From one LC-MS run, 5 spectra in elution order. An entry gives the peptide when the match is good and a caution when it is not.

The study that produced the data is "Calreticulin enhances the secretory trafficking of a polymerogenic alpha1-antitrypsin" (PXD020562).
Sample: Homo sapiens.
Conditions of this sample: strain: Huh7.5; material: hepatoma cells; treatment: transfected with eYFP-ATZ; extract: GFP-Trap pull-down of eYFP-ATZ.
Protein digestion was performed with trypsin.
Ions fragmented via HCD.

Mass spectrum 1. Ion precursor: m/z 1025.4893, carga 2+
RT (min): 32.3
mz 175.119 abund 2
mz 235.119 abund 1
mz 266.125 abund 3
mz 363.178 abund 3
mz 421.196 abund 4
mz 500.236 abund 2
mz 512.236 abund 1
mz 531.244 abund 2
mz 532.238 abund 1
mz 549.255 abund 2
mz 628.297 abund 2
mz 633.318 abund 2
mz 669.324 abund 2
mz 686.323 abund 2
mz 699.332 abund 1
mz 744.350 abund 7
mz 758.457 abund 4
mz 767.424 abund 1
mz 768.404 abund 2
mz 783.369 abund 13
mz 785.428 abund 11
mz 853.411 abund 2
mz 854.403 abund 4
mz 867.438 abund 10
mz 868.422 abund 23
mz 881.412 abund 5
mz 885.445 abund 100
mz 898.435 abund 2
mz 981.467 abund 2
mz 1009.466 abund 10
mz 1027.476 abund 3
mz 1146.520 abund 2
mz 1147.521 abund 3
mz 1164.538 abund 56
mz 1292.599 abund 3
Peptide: no peptide assigned
Neutral mass: 2048.964 Da

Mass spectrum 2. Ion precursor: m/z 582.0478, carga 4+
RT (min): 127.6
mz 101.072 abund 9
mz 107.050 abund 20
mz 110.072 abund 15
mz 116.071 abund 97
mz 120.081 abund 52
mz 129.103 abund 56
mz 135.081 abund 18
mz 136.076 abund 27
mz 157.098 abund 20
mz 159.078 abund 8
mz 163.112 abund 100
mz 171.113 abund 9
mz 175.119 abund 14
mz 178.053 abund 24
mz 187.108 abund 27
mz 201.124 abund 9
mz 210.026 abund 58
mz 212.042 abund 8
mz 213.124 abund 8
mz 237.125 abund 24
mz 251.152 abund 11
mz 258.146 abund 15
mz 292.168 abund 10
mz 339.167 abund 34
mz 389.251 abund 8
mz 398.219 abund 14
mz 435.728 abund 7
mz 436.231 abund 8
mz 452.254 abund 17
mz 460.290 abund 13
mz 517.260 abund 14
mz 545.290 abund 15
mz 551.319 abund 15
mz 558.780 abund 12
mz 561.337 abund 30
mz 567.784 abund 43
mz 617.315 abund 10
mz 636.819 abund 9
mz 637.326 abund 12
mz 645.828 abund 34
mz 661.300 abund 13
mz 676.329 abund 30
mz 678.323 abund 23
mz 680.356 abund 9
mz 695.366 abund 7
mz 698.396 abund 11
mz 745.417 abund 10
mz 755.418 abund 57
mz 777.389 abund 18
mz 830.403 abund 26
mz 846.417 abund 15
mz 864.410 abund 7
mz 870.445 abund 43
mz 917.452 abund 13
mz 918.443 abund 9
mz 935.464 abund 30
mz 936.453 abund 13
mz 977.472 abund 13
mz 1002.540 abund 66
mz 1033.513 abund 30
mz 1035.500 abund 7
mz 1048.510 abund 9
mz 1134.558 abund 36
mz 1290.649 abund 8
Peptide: LHFFMPGFAPLTARGSQQYR with an M+1 precursor 80%; alternatively LHFFMPGFAPLTARGSQQ(+0.98)YR 5%; alternatively LHFFMPGFAPLTARGSQ(+0.98)QYR 5%
Protein's organism: Homo sapiens
Neutral mass: 2324.162 Da (M+1 peak)
Fragment assignments for the leading candidate:
mz 101.072 abund 9 "imm(Q)"
mz 107.050 abund 20 "?"
mz 110.072 abund 15 "imm(H)"
mz 116.071 abund 97 "?"
mz 120.081 abund 52 "imm(F)"
mz 129.103 abund 56 "?"
mz 135.081 abund 18 "?"
mz 136.076 abund 27 "imm(Y)"
mz 157.098 abund 20 "?"
mz 159.078 abund 8 "?"
mz 163.112 abund 100 "?"
mz 171.113 abund 9 "?"
mz 175.119 abund 14 "y1+"
mz 178.053 abund 24 "?"
mz 187.108 abund 27 "?"
mz 201.124 abund 9 "?"
mz 210.026 abund 58 "?"
mz 212.042 abund 8 "?"
mz 213.124 abund 8 "?"
mz 237.125 abund 24 "?"
mz 251.152 abund 11 "b2+"
mz 258.146 abund 15 "?"
mz 292.168 abund 10 "?"
mz 339.167 abund 34 "?"
mz 389.251 abund 8 "?"
mz 398.219 abund 14 "b3+"
mz 435.728 abund 7 "?"
mz 436.231 abund 8 "?"
mz 452.254 abund 17 "?"
mz 460.290 abund 13 "?"
mz 517.260 abund 14 "?"
mz 545.290 abund 15 "b4+"
mz 551.319 abund 15 "?"
mz 558.780 abund 12 "?"
mz 561.337 abund 30 "?"
mz 567.784 abund 43 "?"
mz 617.315 abund 10 "?"
mz 636.819 abund 9 "?"
mz 637.326 abund 12 "?"
mz 645.828 abund 34 "?"
mz 661.300 abund 13 "?"
mz 676.329 abund 30 "b5+"
mz 678.323 abund 23 "?"
mz 680.356 abund 9 "b12++"
mz 695.366 abund 7 "?"
mz 698.396 abund 11 "?"
mz 745.417 abund 10 "?"
mz 755.418 abund 57 "?"
mz 777.389 abund 18 "?"
mz 830.403 abund 26 "b7+"
mz 846.417 abund 15 "?"
mz 864.410 abund 7 "?"
mz 870.445 abund 43 "?"
mz 917.452 abund 13 "?"
mz 918.443 abund 9 "?"
mz 935.464 abund 30 "?"
mz 936.453 abund 13 "?"
mz 977.472 abund 13 "b8+"
mz 1002.540 abund 66 "?"
mz 1033.513 abund 30 "?"
mz 1035.500 abund 7 "?"
mz 1048.510 abund 9 "b9+"
mz 1134.558 abund 36 "?"
mz 1290.649 abund 8 "?"

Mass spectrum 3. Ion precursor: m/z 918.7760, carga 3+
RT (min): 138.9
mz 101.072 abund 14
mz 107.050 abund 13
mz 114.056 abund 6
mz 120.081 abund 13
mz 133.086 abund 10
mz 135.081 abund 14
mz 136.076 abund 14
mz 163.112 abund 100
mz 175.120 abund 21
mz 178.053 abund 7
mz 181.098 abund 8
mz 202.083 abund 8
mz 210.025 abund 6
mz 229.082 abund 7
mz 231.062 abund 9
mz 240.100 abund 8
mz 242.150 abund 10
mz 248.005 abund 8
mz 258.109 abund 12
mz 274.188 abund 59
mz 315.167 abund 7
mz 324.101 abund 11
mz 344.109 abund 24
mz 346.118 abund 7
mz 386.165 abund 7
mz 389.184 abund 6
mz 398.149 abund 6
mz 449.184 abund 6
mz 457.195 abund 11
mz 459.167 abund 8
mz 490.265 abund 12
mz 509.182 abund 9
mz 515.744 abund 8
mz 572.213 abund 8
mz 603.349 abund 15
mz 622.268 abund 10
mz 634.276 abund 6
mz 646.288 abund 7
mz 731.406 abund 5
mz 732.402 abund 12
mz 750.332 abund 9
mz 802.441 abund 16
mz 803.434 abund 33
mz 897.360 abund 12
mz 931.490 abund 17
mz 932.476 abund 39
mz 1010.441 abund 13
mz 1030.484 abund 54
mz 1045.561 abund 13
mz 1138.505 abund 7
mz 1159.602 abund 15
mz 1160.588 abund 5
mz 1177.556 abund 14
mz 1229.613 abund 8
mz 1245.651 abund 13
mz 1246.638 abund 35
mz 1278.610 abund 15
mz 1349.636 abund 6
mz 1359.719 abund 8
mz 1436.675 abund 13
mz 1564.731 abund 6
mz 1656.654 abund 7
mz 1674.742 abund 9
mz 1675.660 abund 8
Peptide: YC(+57.02)GQLQM(+15.99)IQEQISNLEAQ(+0.98)ITDVR 80%
Neutral mass: 2753.306 Da
Fragment assignments:
mz 101.072 abund 14 "imm(Q)"
mz 107.050 abund 13 "?"
mz 114.056 abund 6 "?"
mz 120.081 abund 13 "?"
mz 133.086 abund 10 "?"
mz 135.081 abund 14 "?"
mz 136.076 abund 14 "imm(Y)"
mz 163.112 abund 100 "?"
mz 175.120 abund 21 "y1+"
mz 178.053 abund 7 "?"
mz 181.098 abund 8 "?"
mz 202.083 abund 8 "?"
mz 210.025 abund 6 "?"
mz 229.082 abund 7 "?"
mz 231.062 abund 9 "?"
mz 240.100 abund 8 "?"
mz 242.150 abund 10 "?"
mz 248.005 abund 8 "?"
mz 258.109 abund 12 "?"
mz 274.188 abund 59 "y2+"
mz 315.167 abund 7 "ISN internal"
mz 324.101 abund 11 "b2+"
mz 344.109 abund 24 "?"
mz 346.118 abund 7 "C(+57.02)GQ internal"
mz 386.165 abund 7 "?"
mz 389.184 abund 6 "LQM(+15.99) internal"
mz 398.149 abund 6 "?"
mz 449.184 abund 6 "?"
mz 457.195 abund 11 "?"
mz 459.167 abund 8 "?"
mz 490.265 abund 12 "y4+"
mz 509.182 abund 9 "b4+"
mz 515.744 abund 8 "?"
mz 572.213 abund 8 "?"
mz 603.349 abund 15 "y5+"
mz 622.268 abund 10 "b5+"
mz 634.276 abund 6 "?"
mz 646.288 abund 7 "?"
mz 731.406 abund 5 "?"
mz 732.402 abund 12 "y6+"
mz 750.332 abund 9 "b6+"
mz 802.441 abund 16 "?"
mz 803.434 abund 33 "y7+"
mz 897.360 abund 12 "b7+"
mz 931.490 abund 17 "?"
mz 932.476 abund 39 "y8+"
mz 1010.441 abund 13 "b8+"
mz 1030.484 abund 54 "?"
mz 1045.561 abund 13 "y9+"
mz 1138.505 abund 7 "b9+"
mz 1159.602 abund 15 "y10+"
mz 1160.588 abund 5 "?"
mz 1177.556 abund 14 "?"
mz 1229.613 abund 8 "y11-NH3+"
mz 1245.651 abund 13 "?"
mz 1246.638 abund 35 "y11+"
mz 1278.610 abund 15 "?"
mz 1349.636 abund 6 "?"
mz 1359.719 abund 8 "y12+"
mz 1436.675 abund 13 "?"
mz 1564.731 abund 6 "?"
mz 1656.654 abund 7 "?"
mz 1674.742 abund 9 "?"
mz 1675.660 abund 8 "?"

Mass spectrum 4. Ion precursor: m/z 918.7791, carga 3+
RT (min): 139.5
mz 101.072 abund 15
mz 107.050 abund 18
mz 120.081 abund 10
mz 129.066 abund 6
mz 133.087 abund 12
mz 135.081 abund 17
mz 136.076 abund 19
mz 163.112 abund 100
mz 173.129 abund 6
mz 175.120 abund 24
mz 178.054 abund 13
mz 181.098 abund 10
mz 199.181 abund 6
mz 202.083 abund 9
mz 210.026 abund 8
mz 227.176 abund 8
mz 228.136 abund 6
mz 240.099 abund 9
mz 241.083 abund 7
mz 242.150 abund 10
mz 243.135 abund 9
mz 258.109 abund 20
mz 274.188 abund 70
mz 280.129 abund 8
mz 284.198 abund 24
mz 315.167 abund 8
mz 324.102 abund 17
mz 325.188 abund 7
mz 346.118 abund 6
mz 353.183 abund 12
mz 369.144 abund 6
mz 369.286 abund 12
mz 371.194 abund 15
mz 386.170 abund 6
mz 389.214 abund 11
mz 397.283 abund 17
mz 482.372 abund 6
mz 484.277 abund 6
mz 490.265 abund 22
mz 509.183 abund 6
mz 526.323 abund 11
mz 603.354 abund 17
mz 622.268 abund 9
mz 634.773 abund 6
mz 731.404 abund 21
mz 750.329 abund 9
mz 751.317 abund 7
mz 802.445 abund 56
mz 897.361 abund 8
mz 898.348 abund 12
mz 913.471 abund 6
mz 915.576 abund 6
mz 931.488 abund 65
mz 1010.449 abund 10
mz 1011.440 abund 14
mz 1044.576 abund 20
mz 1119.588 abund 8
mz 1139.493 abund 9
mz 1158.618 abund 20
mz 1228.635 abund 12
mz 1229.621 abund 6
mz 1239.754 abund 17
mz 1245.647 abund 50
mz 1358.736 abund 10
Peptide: YC(+57.02)GQLQM(+15.99)IQEQISNLEAQITDVR with an M+1 precursor 55%; alternatively YC(+57.02)GQLQM(+15.99)IQ(+0.98)EQISNLEAQITDVR 25%; alternatively YC(+57.02)GQLQ(+0.98)M(+15.99)IQEQISNLEAQITDVR 10%
Protein's organism: Homo sapiens
Neutral mass: 2753.315 Da (M+1 peak)
Fragment assignments for the leading candidate:
mz 101.072 abund 15 "imm(Q)"
mz 107.050 abund 18 "?"
mz 120.081 abund 10 "?"
mz 129.066 abund 6 "?"
mz 133.087 abund 12 "?"
mz 135.081 abund 17 "?"
mz 136.076 abund 19 "imm(Y)"
mz 163.112 abund 100 "?"
mz 173.129 abund 6 "?"
mz 175.120 abund 24 "y1+"
mz 178.054 abund 13 "?"
mz 181.098 abund 10 "?"
mz 199.181 abund 6 "?"
mz 202.083 abund 9 "SN internal"
mz 210.026 abund 8 "?"
mz 227.176 abund 8 "?"
mz 228.136 abund 6 "NL internal"
mz 240.099 abund 9 "QE-H2O internal"
mz 241.083 abund 7 "?"
mz 242.150 abund 10 "QL internal"
mz 243.135 abund 9 "LE internal"
mz 258.109 abund 20 "QE internal"
mz 274.188 abund 70 "y2+"
mz 280.129 abund 8 "?"
mz 284.198 abund 24 "?"
mz 315.167 abund 8 "ISN internal"
mz 324.102 abund 17 "b2+"
mz 325.188 abund 7 "?"
mz 346.118 abund 6 "C(+57.02)GQ internal"
mz 353.183 abund 12 "IQE-H2O internal"
mz 369.144 abund 6 "?"
mz 369.286 abund 12 "?"
mz 371.194 abund 15 "IQE internal"
mz 386.170 abund 6 "QEQ internal"
mz 389.214 abund 11 "y3+"
mz 397.283 abund 17 "?"
mz 482.372 abund 6 "?"
mz 484.277 abund 6 "?"
mz 490.265 abund 22 "y4+"
mz 509.183 abund 6 "b4+"
mz 526.323 abund 11 "?"
mz 603.354 abund 17 "y5+"
mz 622.268 abund 9 "b5+"
mz 634.773 abund 6 "?"
mz 731.404 abund 21 "y6+"
mz 750.329 abund 9 "b6+"
mz 751.317 abund 7 "?"
mz 802.445 abund 56 "y7+"
mz 897.361 abund 8 "b7+"
mz 898.348 abund 12 "?"
mz 913.471 abund 6 "y8-H2O+"
mz 915.576 abund 6 "?"
mz 931.488 abund 65 "y8+"
mz 1010.449 abund 10 "b8+"
mz 1011.440 abund 14 "?"
mz 1044.576 abund 20 "y9+"
mz 1119.588 abund 8 "?"
mz 1139.493 abund 9 "?"
mz 1158.618 abund 20 "y10+"
mz 1228.635 abund 12 "y11-NH3+"
mz 1229.621 abund 6 "?"
mz 1239.754 abund 17 "?"
mz 1245.647 abund 50 "y11+"
mz 1358.736 abund 10 "y12+"

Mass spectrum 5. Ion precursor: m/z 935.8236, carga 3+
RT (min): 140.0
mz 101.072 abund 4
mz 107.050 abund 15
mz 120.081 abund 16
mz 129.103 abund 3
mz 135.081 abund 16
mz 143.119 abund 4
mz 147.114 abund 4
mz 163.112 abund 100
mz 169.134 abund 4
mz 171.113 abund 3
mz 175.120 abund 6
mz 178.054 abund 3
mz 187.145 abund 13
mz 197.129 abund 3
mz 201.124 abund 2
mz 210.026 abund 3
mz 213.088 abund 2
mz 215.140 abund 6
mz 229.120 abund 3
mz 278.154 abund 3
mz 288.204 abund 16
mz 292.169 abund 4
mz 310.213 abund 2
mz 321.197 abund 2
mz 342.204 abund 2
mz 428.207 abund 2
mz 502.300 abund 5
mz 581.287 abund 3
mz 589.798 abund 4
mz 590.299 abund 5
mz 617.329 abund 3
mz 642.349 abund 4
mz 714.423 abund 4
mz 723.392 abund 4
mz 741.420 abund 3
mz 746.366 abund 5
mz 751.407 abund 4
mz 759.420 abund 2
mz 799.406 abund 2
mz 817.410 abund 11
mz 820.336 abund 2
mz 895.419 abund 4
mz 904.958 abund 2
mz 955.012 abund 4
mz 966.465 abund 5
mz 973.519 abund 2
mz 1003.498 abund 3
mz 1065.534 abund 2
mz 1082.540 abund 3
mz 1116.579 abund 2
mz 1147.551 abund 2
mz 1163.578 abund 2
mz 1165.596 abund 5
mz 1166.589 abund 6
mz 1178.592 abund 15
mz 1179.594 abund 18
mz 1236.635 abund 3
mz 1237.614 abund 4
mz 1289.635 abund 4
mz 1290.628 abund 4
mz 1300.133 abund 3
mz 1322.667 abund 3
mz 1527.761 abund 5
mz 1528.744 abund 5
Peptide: TISSSLAVVDLIDAIQ(+0.98)PGC(+57.02)INYDLVK 70%; alternatively TISSSLAVVDLIDAIQPGC(+57.02)INYDLVK with an M+1 precursor 15%
Protein's organism: Homo sapiens
Neutral mass: 2804.449 Da
Fragment assignments for the leading candidate:
mz 101.072 abund 4 "?"
mz 107.050 abund 15 "?"
mz 120.081 abund 16 "?"
mz 129.103 abund 3 "y1-H2O+"
mz 135.081 abund 16 "?"
mz 143.119 abund 4 "?"
mz 147.114 abund 4 "y1+"
mz 163.112 abund 100 "?"
mz 169.134 abund 4 "?"
mz 171.113 abund 3 "?"
mz 175.120 abund 6 "?"
mz 178.054 abund 3 "?"
mz 187.145 abund 13 "a2+"
mz 197.129 abund 3 "b2-H2O+"
mz 201.124 abund 2 "?"
mz 210.026 abund 3 "?"
mz 213.088 abund 2 "?"
mz 215.140 abund 6 "b2+"
mz 229.120 abund 3 "?"
mz 278.154 abund 3 "?"
mz 288.204 abund 16 "?"
mz 292.169 abund 4 "?"
mz 310.213 abund 2 "?"
mz 321.197 abund 2 "?"
mz 342.204 abund 2 "?"
mz 428.207 abund 2 "?"
mz 502.300 abund 5 "?"
mz 581.287 abund 3 "y10-NH3++"
mz 589.798 abund 4 "y10++"
mz 590.299 abund 5 "y10++ 13C"
mz 617.329 abund 3 "?"
mz 642.349 abund 4 "b7-H2O+"
mz 714.423 abund 4 "?"
mz 723.392 abund 4 "?"
mz 741.420 abund 3 "b8-H2O+"
mz 746.366 abund 5 "y13++"
mz 751.407 abund 4 "y6+"
mz 759.420 abund 2 "b8+"
mz 799.406 abund 2 "?"
mz 817.410 abund 11 "?"
mz 820.336 abund 2 "?"
mz 895.419 abund 4 "?"
mz 904.958 abund 2 "?"
mz 955.012 abund 4 "?"
mz 966.465 abund 5 "?"
mz 973.519 abund 2 "b10+"
mz 1003.498 abund 3 "?"
mz 1065.534 abund 2 "?"
mz 1082.540 abund 3 "?"
mz 1116.579 abund 2 "?"
mz 1147.551 abund 2 "?"
mz 1163.578 abund 2 "?"
mz 1165.596 abund 5 "y21++"
mz 1166.589 abund 6 "?"
mz 1178.592 abund 15 "y10+"
mz 1179.594 abund 18 "y10+ 13C"
mz 1236.635 abund 3 "?"
mz 1237.614 abund 4 "?"
mz 1289.635 abund 4 "y11-H2O+"
mz 1290.628 abund 4 "y11-NH3+"
mz 1300.133 abund 3 "?"
mz 1322.667 abund 3 "?"
mz 1527.761 abund 5 "?"
mz 1528.744 abund 5 "?"